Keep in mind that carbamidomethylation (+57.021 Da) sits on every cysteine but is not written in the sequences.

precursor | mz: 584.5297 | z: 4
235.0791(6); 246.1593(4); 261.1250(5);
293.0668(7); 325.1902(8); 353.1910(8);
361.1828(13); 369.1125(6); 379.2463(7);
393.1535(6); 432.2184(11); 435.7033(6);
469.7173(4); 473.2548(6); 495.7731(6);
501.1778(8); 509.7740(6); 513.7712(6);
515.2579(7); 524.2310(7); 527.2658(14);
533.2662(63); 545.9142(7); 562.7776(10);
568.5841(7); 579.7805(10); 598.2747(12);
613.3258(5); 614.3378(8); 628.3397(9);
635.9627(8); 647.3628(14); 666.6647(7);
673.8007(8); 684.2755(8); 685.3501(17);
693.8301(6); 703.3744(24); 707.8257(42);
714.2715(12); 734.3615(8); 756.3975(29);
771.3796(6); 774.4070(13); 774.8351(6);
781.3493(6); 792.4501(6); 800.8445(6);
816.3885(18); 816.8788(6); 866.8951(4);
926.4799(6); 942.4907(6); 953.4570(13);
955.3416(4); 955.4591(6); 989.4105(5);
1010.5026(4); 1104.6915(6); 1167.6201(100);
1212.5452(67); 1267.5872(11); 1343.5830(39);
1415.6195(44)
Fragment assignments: 246.16: y2 +AR; 361.18: y3 +D; 432.22: y4 +A; 533.27: y5 +T; 703.37: y7 +GL; 774.41: y8 +A; 524.23: y19^4+; 473.25: b4; 816.39: b7 +LDD; 953.46: b8 +H; 1212.55: b10 +VC; 1343.58: b11 +M; 707.83: b12^2+ +A; 781.35: b13^2+ +F; 816.88: b14^2+ +A; 515.26: y5-18; 628.34: y6-18; 685.35: y7-18; 756.40: y8-18; 598.27: b10-17^2+
Peptide matches:
1. KICALDDHVCMAFAGLTADAR [near certain]
Mods: only the fixed ones
Chemical formula: C98H159N29O31S3
Calculated monoisotopic mass: 2334.0919 Da
Precursor mass error: -0.9 ppm
Share of listed intensity explained: 48%
Cleavages seen: 13 of 20
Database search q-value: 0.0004
Neutral mass: 2334.090 Da

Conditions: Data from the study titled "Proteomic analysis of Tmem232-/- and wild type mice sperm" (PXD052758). The sample derives from Mus musculus. Conditions of this sample: material: sperm from caudal epididymis; time: 8 weeks old; multiplexed genotypes: Tmem232 knockout and wild type. Enzymatic digestion was performed using trypsin. The mass spectrometer used for acquisition was timsTOF Pro. The software merged each recognised isotope cluster into one peak at charge 1.